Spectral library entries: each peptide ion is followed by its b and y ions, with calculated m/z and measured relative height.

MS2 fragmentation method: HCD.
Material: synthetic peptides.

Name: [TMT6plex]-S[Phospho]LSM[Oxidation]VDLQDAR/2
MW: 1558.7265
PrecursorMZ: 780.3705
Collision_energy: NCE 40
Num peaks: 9
175.119 23 y1+
246.156 100 y2+
361.183 4 y3+
397.169 9 b1+
489.242 2 y4+
597.285 1 b3+
602.326 29 y5+
717.353 3 y6+
816.421 3 y7+

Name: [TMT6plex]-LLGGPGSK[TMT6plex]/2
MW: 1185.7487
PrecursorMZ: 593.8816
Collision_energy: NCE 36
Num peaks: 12
343.254 100 b1+
376.276 25 y1+
456.338 51 b2+
463.308 10 y2+
513.360 23 b3+
570.381 32 b4+
617.382 42 y4+
674.403 37 y5+
724.456 3 b6+
731.425 99 y6+
811.488 11 b7+
844.509 88 y7+

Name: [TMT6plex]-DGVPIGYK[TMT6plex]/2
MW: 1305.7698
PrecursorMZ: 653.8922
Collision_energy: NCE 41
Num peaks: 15
345.197 36 b1+
376.276 37 y1+
402.219 88 b2+
403.752 1 y5++
501.287 75 b3+
539.339 16 y2+
596.361 60 y3+
598.340 10 b4+
709.445 13 y4+
711.424 12 b5+
768.445 8 b6+
806.497 100 y5+
905.566 3 y6+
931.509 4 b7+
962.587 10 y7+

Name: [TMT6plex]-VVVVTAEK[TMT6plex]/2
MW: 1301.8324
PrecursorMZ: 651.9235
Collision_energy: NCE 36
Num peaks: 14
329.239 100 b1+
376.276 49 y1+
428.307 84 b2+
505.318 25 y2+
527.375 73 b3+
576.355 32 y3+
626.444 46 b4+
677.403 75 y4+
727.492 26 b5+
776.472 57 y5+
798.529 10 b6+
875.540 55 y6+
927.571 12 b7+
974.608 72 y7+

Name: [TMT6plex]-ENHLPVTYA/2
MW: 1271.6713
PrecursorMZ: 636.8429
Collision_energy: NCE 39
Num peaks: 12
253.118 10 y2+
354.166 4 y3+
359.213 6 b1+
362.203 37 b4++
410.729 12 b5++
460.264 7 b6++
473.256 26 b2+
550.287 4 y5+
610.315 100 b3+
723.399 52 b4+
820.451 1 b5+
919.520 2 b6+

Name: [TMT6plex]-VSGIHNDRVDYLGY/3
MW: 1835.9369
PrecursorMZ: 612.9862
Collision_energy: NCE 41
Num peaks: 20
182.081 51 y1+
239.103 22 y2+
329.239 14 b1+
362.221 6 b5++
416.271 8 b2+
419.243 4 b6++
473.292 35 b3+
476.756 4 b7++
554.807 9 b8++
586.376 29 b4+
604.341 3 b9++
661.854 100 b10++
723.435 4 b5+
743.386 8 b11++
799.928 2 b12++
828.439 2 b13++
837.478 2 b6+
885.446 1 y7+
952.505 5 b7+
1114.516 2 y9+